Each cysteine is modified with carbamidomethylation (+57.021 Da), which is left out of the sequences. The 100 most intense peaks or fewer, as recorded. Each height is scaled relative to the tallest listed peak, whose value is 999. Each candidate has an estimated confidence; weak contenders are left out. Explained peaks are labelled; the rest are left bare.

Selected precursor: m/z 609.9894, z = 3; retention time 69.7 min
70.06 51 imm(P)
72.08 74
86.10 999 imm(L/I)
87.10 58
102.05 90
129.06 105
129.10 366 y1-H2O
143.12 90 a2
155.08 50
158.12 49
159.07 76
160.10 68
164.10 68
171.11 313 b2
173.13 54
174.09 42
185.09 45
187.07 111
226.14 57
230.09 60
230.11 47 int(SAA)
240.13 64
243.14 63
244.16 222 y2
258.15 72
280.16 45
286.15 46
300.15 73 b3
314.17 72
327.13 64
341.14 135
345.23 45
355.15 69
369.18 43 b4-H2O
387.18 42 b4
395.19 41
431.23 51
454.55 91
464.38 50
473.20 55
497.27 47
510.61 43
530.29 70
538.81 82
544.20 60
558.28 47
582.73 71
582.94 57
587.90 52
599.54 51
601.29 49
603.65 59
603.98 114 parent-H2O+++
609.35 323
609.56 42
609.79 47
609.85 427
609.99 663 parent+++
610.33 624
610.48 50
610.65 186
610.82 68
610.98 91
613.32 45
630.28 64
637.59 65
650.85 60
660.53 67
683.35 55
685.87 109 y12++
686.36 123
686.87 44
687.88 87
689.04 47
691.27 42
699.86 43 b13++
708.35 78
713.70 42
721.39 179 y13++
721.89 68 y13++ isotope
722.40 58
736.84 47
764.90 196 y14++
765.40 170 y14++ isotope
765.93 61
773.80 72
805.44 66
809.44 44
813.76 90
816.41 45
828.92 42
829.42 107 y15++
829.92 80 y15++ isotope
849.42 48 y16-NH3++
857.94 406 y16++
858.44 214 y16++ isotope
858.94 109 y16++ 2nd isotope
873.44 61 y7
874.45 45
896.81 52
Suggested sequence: LGESAAIEALKEWGQ(+0.98)PK, 45%; alternatively LGESAAIEAIKEWGQ(+0.98)PK, 45%
Neutral mass: 1826.946 Da

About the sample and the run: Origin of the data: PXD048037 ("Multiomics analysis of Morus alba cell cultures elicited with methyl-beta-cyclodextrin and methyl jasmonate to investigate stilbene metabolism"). Taxonomy: Morus alba. Experimental condition: material: suspension culture cells; extract: total protein, phenol extraction, tryptic digest; time: 24 h. The sample was digested using trypsin. The instrument was 6550 iFunnel Q-TOF LC/MS, and the fragmentation method was CID.